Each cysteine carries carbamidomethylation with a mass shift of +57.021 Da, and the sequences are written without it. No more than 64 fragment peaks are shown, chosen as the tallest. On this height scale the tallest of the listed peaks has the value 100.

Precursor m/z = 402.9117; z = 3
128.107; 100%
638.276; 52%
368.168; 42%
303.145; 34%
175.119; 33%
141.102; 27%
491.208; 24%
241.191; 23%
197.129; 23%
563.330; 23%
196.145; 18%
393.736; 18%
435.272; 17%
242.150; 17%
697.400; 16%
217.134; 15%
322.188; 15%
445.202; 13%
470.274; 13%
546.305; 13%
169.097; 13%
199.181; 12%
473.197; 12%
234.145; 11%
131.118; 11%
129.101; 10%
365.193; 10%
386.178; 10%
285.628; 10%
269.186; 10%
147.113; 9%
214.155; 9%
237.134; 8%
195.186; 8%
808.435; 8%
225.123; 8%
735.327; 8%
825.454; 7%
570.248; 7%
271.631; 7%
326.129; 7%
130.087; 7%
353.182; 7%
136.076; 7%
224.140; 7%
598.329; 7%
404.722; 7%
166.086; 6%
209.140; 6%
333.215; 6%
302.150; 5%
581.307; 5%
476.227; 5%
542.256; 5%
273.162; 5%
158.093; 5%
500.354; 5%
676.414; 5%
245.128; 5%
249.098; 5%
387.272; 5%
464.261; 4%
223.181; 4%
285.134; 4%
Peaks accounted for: 147.113 is y1 +K, 234.145 is y2 +S, 333.215 is y3 +V, 470.274 is y4 +H, 598.329 is y5 +Q, 697.400 is y6 +V, 825.454 is y7 +Q, 269.186 is b2 +(ac)-LL, 129.101 is y1-H2O, 130.087 is y1-NH3, 581.307 is y5-NH3, 808.435 is y7-NH3, 404.722 is y7-NH3++, 128.107 is a1, 241.191 is a2, 365.193 is internal VQH, 464.261 is internal VQHV
Peptide candidates:
#1 (ac)-LLLQVQHVSK: 0.70
#2 (ac)-LILQVQHVSK: 0.20
Neutral mass: 1205.713 Da

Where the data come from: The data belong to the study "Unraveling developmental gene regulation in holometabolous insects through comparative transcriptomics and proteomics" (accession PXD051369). Organism: Bombyx mori. Sample details: material: whole animal; time: egg, freshly laid (white); stage: egg. Proteins were subjected to digestion with trypsin. Mass spectrometer Orbitrap Exploris 480, fragmentation HCD.